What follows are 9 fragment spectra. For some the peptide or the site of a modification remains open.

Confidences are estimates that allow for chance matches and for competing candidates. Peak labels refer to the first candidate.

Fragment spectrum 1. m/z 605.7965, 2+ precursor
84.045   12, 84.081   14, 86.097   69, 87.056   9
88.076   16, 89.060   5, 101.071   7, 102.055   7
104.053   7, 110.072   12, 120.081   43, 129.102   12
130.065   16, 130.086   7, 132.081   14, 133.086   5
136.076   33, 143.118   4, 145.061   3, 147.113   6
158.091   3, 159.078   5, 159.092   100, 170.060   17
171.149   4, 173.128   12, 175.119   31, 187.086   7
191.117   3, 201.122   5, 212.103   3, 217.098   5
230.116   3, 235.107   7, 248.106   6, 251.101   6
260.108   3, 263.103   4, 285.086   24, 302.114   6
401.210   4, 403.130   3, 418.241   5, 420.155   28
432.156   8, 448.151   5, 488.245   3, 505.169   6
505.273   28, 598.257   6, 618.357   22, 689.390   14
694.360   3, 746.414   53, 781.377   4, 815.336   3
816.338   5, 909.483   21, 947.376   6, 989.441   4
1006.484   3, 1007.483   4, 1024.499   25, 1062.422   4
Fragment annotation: 175.12 -> y1 | 694.36 -> y5 | 909.48 -> y7 | 1024.50 -> y8 | 302.11 -> b2 | 158.09 -> y1-NH3 | 1007.48 -> y8-NH3 | 84.05 -> Imm-E-H2O | 84.08 -> Imm-K-NH3 | 102.06 -> Imm-E | 120.08 -> Imm-F | 159.09 -> Imm-W
Matches:
* WDSKDFEKR (prob. 65%)

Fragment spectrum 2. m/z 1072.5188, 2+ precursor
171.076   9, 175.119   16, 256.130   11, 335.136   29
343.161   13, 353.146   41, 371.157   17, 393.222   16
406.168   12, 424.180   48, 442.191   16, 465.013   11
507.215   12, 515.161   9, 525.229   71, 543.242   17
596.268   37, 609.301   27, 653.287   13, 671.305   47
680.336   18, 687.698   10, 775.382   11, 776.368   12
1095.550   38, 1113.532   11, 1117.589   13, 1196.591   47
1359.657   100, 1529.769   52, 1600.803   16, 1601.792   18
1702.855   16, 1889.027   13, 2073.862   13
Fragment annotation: no assignments
Matches: unassigned

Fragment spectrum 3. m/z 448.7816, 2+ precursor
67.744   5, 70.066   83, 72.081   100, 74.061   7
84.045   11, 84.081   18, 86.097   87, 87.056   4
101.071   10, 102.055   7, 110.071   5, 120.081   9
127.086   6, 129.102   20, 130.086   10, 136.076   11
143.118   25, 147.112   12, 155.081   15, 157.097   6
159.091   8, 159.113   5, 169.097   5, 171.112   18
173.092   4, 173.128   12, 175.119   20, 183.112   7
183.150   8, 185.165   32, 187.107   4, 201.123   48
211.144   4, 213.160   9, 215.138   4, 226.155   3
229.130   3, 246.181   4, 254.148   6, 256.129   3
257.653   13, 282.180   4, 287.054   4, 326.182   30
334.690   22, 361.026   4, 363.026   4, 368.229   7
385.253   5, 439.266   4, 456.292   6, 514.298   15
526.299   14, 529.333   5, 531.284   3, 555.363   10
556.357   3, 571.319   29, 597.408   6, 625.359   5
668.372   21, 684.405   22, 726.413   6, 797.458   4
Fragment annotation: 175.12 -> y1 | 385.25 -> y3 | 456.29 -> y4 | 555.36 -> y5 | 684.41 -> y6 | 213.16 -> b2 | 368.23 -> y3-NH3 | 439.27 -> y4-NH3 | 185.17 -> a2 | 143.12 -> internal VA-CO | 169.10 -> internal AP | 171.11 -> internal VA | 183.15 -> internal PI-CO | 211.14 -> internal PI | 282.18 -> internal API | 70.07 -> Imm-P | 72.08 -> Imm-V | 84.05 -> Imm-E-H2O | 86.10 -> Imm-L/I | 102.06 -> Imm-E
Matches:
* VIEVAPIR (prob. 80%)

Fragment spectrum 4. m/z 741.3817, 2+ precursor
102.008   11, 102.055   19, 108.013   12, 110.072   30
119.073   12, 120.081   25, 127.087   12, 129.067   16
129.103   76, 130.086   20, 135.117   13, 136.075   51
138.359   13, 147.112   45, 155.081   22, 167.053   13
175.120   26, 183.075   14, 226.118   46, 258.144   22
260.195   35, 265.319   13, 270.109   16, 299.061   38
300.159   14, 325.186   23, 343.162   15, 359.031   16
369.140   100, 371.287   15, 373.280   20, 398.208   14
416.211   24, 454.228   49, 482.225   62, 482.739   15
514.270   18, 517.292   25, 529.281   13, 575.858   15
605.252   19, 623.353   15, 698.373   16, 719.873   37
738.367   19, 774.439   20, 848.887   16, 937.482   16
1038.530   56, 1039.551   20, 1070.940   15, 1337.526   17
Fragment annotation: no assignments
Matches: not identified

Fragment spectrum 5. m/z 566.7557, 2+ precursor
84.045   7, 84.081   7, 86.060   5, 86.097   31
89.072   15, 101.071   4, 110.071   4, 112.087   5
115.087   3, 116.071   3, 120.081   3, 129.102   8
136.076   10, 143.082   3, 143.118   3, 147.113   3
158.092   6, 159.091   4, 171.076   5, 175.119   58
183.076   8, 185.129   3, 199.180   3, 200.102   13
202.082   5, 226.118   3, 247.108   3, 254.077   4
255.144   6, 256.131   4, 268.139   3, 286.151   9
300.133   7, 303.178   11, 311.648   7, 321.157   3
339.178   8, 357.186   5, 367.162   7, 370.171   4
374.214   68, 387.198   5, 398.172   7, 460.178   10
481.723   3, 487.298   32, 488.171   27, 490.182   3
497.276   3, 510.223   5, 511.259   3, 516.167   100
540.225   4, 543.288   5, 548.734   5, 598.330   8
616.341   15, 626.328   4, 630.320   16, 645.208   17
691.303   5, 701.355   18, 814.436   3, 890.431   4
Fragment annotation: no assignments
Matches: not identified

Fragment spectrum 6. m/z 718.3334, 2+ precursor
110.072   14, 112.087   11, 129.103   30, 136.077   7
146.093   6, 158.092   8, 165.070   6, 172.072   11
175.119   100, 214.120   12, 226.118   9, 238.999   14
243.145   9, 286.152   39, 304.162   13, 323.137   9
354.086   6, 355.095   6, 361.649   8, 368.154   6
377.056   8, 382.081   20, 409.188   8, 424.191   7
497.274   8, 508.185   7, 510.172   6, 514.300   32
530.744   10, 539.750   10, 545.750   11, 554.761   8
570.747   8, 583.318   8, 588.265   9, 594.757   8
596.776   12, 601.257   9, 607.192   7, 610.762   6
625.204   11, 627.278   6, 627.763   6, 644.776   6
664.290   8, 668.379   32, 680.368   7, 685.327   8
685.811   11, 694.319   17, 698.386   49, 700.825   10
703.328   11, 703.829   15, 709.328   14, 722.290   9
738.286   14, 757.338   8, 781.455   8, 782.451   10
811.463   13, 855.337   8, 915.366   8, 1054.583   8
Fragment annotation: no assignments
Matches: no confident match

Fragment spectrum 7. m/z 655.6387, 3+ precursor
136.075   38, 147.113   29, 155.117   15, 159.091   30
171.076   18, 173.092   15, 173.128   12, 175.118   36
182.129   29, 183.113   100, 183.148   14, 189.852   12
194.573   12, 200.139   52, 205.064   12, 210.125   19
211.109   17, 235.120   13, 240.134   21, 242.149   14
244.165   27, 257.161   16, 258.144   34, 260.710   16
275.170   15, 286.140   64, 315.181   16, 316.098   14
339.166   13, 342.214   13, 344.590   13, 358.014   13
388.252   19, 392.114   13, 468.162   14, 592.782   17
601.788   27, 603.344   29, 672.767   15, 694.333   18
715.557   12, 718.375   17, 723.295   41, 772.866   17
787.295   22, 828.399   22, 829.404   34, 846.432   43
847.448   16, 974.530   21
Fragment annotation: no assignments
Matches: unknown

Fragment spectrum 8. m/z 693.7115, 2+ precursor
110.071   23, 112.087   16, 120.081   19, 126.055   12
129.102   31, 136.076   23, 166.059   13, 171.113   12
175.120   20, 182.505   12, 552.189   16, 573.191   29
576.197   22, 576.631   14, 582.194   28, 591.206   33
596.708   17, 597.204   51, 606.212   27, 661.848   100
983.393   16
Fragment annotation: no assignments
Matches: no reliable match

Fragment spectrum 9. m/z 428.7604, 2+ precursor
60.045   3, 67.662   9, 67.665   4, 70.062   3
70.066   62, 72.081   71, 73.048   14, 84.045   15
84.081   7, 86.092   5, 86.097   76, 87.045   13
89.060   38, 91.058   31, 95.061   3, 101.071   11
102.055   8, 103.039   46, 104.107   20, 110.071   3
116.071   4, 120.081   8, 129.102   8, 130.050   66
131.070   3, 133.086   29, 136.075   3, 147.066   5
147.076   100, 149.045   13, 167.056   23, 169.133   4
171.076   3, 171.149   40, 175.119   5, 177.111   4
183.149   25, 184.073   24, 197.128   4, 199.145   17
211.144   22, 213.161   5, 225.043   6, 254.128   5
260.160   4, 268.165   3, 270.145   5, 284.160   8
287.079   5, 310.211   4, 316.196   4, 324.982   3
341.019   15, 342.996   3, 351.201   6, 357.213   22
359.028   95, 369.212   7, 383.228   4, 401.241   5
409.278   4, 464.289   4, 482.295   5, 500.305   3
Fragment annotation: no assignments
Matches: no reliable match

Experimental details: The enzyme used for digestion was trypsin. The fragmentation method was HCD, and the measurements were made on Q Exactive.